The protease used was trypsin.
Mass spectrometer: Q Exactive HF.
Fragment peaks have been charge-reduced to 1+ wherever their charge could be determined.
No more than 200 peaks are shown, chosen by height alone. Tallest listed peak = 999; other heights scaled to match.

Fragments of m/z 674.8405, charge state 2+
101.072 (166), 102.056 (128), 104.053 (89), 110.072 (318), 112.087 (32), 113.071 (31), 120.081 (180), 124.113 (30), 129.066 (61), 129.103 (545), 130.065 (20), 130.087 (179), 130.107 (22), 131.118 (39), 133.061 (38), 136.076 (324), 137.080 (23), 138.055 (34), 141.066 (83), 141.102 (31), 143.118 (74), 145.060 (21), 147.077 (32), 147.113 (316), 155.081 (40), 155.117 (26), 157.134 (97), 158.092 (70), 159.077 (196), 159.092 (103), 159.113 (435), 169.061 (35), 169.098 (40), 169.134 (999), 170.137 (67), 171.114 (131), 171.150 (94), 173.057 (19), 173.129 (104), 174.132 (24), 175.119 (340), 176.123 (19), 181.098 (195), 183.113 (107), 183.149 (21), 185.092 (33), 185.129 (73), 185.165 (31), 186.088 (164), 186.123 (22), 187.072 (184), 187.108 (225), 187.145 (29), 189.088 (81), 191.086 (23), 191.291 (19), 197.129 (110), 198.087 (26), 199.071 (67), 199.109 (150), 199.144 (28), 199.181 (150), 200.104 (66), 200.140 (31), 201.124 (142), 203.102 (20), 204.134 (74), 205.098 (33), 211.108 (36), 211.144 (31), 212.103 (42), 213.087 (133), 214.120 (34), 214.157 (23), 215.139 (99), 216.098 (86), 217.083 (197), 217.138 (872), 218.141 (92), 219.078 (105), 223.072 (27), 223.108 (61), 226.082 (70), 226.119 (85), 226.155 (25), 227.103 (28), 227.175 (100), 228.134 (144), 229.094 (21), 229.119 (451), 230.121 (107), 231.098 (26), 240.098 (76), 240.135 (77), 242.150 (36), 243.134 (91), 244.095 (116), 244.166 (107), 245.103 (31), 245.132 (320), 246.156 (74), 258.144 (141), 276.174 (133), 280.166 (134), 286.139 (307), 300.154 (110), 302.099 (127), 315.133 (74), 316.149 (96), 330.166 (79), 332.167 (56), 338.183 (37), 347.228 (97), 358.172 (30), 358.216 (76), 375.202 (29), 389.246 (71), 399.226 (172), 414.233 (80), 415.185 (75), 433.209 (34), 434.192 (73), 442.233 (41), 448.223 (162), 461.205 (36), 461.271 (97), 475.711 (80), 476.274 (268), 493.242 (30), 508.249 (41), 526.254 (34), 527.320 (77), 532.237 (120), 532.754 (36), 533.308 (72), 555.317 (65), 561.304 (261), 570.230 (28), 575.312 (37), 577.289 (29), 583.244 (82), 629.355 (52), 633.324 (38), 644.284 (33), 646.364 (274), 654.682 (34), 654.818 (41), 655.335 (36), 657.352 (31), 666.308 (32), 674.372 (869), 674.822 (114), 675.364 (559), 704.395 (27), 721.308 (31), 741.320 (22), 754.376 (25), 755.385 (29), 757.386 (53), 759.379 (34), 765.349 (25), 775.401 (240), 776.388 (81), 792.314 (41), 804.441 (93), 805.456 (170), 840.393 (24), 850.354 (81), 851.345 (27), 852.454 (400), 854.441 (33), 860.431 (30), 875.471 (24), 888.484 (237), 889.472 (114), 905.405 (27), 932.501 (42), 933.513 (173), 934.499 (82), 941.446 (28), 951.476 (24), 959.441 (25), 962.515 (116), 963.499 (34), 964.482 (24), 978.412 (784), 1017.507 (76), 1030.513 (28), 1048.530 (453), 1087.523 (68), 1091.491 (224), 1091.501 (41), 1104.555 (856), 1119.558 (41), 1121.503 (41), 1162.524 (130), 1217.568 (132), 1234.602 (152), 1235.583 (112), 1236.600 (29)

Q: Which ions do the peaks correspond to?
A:
147.113  y1 +K
347.228  y3 +SL
461.271  y4 +N
646.364  y6 +NA
775.401  y7 +E
888.484  y8 +L
1017.507  y9 +E
1104.555  y10 +S
1235.583  y11 +M
245.132  b2 +LM
332.167  b3 +S
461.205  b4 +E
129.103  y1-18
130.087  y1-17
757.386  y7-18
1087.523  y10-17
1217.568  y11-18
217.138  a2
433.209  a4
315.133  internal ENA
330.166  internal SEL
102.056  E immonium
104.053  M immonium
130.107  y1-18 13C
218.141  a2 13C

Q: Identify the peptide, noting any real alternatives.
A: LMSELENANSLK
P(correct): 99%

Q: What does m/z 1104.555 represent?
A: The ion observed at m/z 1104.555 is y10. It represents the last 10 residues (SELENANSLK), charge 1+.